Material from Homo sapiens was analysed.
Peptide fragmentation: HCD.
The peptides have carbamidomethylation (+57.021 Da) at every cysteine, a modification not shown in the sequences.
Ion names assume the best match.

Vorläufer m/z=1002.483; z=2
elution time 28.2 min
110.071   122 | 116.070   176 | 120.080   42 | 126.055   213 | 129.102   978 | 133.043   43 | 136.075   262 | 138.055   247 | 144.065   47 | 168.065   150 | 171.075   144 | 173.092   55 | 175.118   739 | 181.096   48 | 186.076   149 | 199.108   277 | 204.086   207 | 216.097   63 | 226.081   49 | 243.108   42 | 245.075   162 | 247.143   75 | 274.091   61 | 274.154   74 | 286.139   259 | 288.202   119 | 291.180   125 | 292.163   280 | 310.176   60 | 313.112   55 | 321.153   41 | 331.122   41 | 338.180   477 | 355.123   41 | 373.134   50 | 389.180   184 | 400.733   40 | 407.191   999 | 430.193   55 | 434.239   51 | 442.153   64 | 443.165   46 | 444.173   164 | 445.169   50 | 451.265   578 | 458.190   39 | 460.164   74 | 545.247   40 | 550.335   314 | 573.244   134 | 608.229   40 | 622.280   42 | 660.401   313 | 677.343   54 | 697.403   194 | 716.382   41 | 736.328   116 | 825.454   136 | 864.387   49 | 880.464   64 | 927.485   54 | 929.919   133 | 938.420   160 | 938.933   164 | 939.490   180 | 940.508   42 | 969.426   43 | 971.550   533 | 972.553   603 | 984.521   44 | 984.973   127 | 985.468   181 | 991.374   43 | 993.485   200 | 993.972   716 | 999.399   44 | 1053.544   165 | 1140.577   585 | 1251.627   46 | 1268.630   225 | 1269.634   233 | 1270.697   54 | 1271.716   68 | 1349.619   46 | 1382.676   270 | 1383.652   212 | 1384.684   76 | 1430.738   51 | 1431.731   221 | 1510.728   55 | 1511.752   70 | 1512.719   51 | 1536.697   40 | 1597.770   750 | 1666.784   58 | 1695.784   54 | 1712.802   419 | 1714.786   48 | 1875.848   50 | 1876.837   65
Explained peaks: 120.080 (F immonium), 136.075 (Y immonium), 175.118 (y1), 216.097 (internal-SQ), 243.108 (internal-QN), 247.143 (internal-FV), 274.154 (b2-18), 292.163 (b2), 313.112 (internal-N[Deamidated]SQ-18), 321.153 (y2-17), 331.122 (internal-N[Deamidated]SQ), 338.180 (y2), 389.180 (b3-18), 407.191 (b3), 434.239 (y3-17), 445.169 (internal-N[Deamidated]SQN), 451.265 (y3), 550.335 (y4), 622.280 (b5), 697.403 (y5), 736.328 (b6), 825.454 (y6), 864.387 (b7), 929.919 (y15-17(2+)), 938.420 (y15(2+)), 939.490 (y7), 993.485 (precursor-18(2+)), 993.972 (precursor-17(2+)), 1053.544 (y8), 1140.577 (y9), 1251.627 (y10-17), 1268.630 (y10), 1269.634 (y10 iso1), 1382.676 (y11), 1510.728 (y12), 1536.697 (b13-17), 1597.770 (y13), 1666.784 (b14), 1695.784 (y14-17), 1712.802 (y14), 1875.848 (y15), 1876.837 (y15 iso1)
Best candidate: KYN[Deamidated]SQNQSNNQFVLYR (prob. 99%)
PTMs: deamidation on N3
Matched intensity: 55%
Bond coverage: 15 of 15
Protein match: Kininogen-1 (KNG1, P01042)
Measured neutral mass: 2002.951 Da